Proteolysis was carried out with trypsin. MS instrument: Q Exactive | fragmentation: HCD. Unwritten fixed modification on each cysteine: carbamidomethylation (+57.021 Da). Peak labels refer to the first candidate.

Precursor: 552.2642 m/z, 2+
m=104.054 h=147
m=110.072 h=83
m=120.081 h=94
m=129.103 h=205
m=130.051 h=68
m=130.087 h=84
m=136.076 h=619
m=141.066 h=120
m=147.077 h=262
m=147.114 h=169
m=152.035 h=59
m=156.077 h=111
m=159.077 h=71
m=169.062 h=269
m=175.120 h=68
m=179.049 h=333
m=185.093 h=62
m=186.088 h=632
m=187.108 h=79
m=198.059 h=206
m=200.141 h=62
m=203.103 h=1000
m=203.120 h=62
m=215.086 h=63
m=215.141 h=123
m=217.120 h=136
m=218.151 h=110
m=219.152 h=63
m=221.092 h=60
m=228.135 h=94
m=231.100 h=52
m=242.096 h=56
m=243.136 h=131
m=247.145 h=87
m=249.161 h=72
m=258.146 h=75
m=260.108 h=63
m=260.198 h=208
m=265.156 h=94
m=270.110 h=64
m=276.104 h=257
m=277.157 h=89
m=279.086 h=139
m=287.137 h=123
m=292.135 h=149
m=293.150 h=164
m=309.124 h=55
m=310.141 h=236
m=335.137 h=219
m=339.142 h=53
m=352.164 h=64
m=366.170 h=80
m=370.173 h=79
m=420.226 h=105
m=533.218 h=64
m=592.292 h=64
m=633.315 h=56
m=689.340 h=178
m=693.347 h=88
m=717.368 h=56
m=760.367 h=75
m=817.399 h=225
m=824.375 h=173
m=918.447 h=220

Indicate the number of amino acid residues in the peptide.
11 amino acid residues.

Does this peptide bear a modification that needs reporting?
No reportable modification.

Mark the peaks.
147.114 -> y1, 218.151 -> y2, 689.340 -> y6, 817.399 -> y8, 918.447 -> y9, 186.088 -> b2, 287.137 -> b3, 129.103 -> y1-18, 130.087 -> y1-17, 200.141 -> y2-18, 169.062 -> b2-17, 270.110 -> b3-17

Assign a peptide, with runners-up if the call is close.
GQTGAGNNWAK
Assignment confidence: 0.99